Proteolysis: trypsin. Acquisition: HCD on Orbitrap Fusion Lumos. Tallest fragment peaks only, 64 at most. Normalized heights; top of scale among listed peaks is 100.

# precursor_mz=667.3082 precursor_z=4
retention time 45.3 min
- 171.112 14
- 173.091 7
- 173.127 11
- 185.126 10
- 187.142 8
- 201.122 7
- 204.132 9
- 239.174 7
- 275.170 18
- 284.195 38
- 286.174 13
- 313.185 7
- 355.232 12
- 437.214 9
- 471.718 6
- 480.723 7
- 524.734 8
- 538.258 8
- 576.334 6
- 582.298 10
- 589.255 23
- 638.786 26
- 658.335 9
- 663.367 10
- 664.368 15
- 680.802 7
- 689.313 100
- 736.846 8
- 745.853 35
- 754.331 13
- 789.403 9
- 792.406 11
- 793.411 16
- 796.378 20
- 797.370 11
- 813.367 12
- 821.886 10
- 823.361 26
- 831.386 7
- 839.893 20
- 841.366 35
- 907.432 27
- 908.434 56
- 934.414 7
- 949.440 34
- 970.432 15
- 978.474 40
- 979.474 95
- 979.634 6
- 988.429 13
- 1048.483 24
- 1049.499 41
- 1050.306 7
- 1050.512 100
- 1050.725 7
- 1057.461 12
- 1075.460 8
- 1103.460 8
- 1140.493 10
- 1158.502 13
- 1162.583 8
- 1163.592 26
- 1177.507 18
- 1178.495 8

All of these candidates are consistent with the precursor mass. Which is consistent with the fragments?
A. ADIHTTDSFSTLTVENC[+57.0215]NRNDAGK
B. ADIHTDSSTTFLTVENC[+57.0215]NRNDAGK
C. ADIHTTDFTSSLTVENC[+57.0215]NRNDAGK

Answer A: ADIHTTDSFSTLTVENC[+57.0215]NRNDAGK.

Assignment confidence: 0.99
Marked peaks: y2 = 204.132; y3 = 275.170; b4 = 437.214; y9^2 = 524.734; b5 = 538.258; y10^2 = 589.255; y11^2 = 638.786; y12-NH3^2 = 680.802; y12^2 = 689.313; y13-H2O^2 = 736.846; y13^2 = 745.853; b7 = 754.331; y14^2 = 796.378; a8 = 813.367; b8-H2O = 823.361; y15-NH3^2 = 831.386; y15^2 = 839.893; b8 = 841.366; y8 = 934.414; b9-H2O = 970.432; b9 = 988.429; b10-H2O = 1057.461; b10 = 1075.460; b11-H2O = 1158.502; y10 = 1177.507
Likely also present: GILAADESTGSIAK [z=2] - b2 = 171.112; b3 = 284.195; b4 = 355.232; y6 = 576.334; y7 = 663.367; y8 = 792.406; y9 = 907.432; y10 = 978.474